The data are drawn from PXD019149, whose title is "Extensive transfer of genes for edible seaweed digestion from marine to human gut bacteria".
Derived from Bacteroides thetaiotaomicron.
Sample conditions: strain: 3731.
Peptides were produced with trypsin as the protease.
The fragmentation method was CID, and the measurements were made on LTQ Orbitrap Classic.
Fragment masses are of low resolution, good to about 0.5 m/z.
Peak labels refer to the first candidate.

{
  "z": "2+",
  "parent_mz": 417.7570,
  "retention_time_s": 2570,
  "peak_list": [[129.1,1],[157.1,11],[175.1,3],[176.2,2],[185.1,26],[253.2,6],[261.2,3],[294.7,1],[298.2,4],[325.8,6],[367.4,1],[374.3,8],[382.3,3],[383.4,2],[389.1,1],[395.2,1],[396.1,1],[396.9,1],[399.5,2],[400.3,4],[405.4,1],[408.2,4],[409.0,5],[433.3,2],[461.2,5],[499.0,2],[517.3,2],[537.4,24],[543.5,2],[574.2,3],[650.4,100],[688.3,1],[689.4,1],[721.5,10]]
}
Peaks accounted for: y2 +NK (261.2), y3 +I (374.3), y4 +Y (537.4), y5 +L (650.4), y5++ (325.8), y6 +A (721.5), b2 +LA (185.1), b3 +L (298.2), b4 +Y (461.2), a2 (157.1), a4 (433.3), precursor-H2O++ (409.0)
Candidates:
1. LALYINK (firm, 99%)
PTMs: none
Chemical formula: C40H67N9O10
Calculated monoisotopic mass: 833.5011 Da
Precursor mass error: -2.0 ppm
Share of listed intensity explained: 82%
Bonds covered: 5 of 6
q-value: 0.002
Source protein: Small ribosomal subunit protein bS20 (rpsT, Q8A276)
Species: Bacteroides thetaiotaomicron
Residues the ladder does not order: N6-K7